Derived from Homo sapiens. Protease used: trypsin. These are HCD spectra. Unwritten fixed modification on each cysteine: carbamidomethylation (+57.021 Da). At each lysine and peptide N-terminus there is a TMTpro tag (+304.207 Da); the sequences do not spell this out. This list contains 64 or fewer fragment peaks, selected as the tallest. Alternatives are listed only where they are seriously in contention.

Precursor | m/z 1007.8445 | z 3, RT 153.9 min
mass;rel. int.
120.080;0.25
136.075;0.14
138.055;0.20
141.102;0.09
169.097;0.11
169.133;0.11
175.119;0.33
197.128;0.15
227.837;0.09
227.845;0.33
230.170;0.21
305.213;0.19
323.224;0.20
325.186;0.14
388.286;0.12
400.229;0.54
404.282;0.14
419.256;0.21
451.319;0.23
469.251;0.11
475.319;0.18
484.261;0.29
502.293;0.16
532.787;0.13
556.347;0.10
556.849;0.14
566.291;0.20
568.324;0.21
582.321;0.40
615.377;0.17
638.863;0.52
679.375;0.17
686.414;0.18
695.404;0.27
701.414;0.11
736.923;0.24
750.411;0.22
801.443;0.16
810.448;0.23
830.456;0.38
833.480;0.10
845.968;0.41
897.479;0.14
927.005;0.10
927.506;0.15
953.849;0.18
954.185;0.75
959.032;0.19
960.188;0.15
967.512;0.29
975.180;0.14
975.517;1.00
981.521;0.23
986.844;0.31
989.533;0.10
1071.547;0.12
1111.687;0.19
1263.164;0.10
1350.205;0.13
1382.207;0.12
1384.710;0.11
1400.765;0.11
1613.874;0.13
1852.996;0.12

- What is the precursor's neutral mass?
  Computed: 3020.512 Da. Method: (m/z − 1.00728) × 3.

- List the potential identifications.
  NM(+15.99)LAFSSPAAGGVCEPLKS(+79.97)PQR, probability 99%

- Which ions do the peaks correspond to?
  120.080 [immonium F], 175.119 [y1], 305.213 [intact tag], 400.229 [y3], 419.256 [b1], 469.251 [y4-H3PO4], 502.293 [b2-CH4SO], 556.347 [y7-H3PO4(2+)], 556.849 [y7-H3PO4(2+) isotope], 566.291 [b2], 615.377 [b3-CH4SO], 679.375 [b3], 686.414 [b4-CH4SO], 750.411 [b4], 833.480 [b5-CH4SO], 897.479 [b5], 927.005 [y15-H3PO4(2+)], 927.506 [y15-H3PO4(2+) isotope], 975.180 [prec-H3PO4(3+)], 981.521 [y5-H2O], 1071.547 [b7], 1111.687 [y7-H3PO4], 1400.765 [y9-H3PO4], 1613.874 [y12-H3PO4], 1852.996 [y15-H3PO4]